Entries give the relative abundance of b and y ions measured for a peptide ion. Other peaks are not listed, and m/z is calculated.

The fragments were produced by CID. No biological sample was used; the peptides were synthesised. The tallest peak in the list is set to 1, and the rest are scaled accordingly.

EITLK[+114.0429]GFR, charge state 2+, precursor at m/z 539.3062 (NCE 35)
948.562(0.02) y7
903.493(0.07) b7
835.478(0.48) y6
756.425(0.04) b6
734.431(0.17) y5
699.404(0.20) b5
621.347(0.44) y4
474.785(0.08) y7^2+
457.266(0.21) b4
418.243(0.68) y6^2+
379.209(1.00) y3
367.719(0.13) y5^2+
344.182(0.08) b3
322.187(0.11) y2
311.177(0.01) y4^2+
243.134(0.09) b2
175.119(0.08) y1

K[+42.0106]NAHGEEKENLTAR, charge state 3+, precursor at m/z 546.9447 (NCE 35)
1146.575(0.02) y10
960.511(0.02) y8
936.453(0.14) b8
831.468(0.10) y7
808.358(0.52) b7
734.861(0.28) y13^2+
732.857(0.07) b13^2+
703.373(0.55) y6
697.339(0.18) b12^2+
679.316(0.53) b6
677.839(0.45) y12^2+
646.815(0.14) b11^2+
642.321(0.68) y11^2+
590.273(0.23) b10^2+
574.331(1.00) y5
550.273(0.01) b5
533.252(0.48) b9^2+
493.252(0.25) b4
480.759(0.46) y8^2+
468.730(0.13) b8^2+
460.288(0.38) y4
416.238(0.14) y7^2+
404.683(0.03) b7^2+
356.193(0.13) b3
352.190(0.01) y6^2+
347.204(0.44) y3
340.162(0.03) b6^2+
287.669(0.01) y5^2+
285.156(0.18) b2
275.640(0.01) b5^2+
247.130(0.01) b4^2+
246.156(0.15) y2
175.119(0.08) y1

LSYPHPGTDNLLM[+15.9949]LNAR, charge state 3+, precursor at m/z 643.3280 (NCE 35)
1330.678(0.02) y12
1308.658(0.03) b12
1195.574(0.12) b11
1082.490(0.06) b10
968.447(0.03) b9
960.530(0.02) y8
907.946(0.37) y16^2+
877.433(0.03) b16^2+
864.430(0.70) y15^2+
846.487(0.03) y7
841.914(0.03) b15^2+
784.893(0.08) b14^2+
782.899(0.62) y14^2+
752.373(0.02) b7
734.372(0.30) y13^2+
733.403(0.51) y6
728.350(0.16) b13^2+
665.843(0.38) y12^2+
654.833(0.10) b12^2+
620.318(1.00) y5
617.316(0.03) y11^2+
598.298(0.47) b5
541.749(0.06) b10^2+
538.282(0.01) y9^2+
484.727(0.03) b9^2+
480.768(0.02) y8^2+
473.283(0.41) y4
423.747(0.03) y7^2+
367.205(0.15) y6^2+
360.199(0.14) y3
310.663(0.04) y5^2+
246.156(0.02) y2
201.123(0.03) b2